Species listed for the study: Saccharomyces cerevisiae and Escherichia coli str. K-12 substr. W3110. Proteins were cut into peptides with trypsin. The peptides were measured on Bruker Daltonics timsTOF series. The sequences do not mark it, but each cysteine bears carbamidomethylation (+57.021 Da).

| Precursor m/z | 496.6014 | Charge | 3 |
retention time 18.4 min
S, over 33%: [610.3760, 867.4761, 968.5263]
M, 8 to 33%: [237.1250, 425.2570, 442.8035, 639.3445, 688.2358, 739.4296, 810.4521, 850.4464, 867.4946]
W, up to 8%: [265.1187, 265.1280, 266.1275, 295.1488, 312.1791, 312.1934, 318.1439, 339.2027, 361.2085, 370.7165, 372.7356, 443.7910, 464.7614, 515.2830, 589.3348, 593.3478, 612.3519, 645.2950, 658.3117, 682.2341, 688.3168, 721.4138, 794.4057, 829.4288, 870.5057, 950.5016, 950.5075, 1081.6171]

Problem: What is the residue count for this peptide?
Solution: Its length is 14 residues.

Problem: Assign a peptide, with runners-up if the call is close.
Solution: YTAAITGAEGKIHR (confidence 0.99)

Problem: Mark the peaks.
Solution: y(2) (312.18) | y(3) (425.26) | y(5) (610.38) | y(6) (739.43) | y(7) (810.45) | y(8) (867.48) | y(9) (968.53) | y(10) (1081.62) | y(12)(2+) (612.35) | b(2) (265.12) | y(2)-NH3 (295.15) | y(5)-NH3 (593.35) | y(6)-H2O (721.41) | y(6)-H2O(2+) (361.21) | y(8)-NH3 (850.45) | y(9)-H2O (950.51) | b(3)-H2O (318.14) | a(2) (237.13)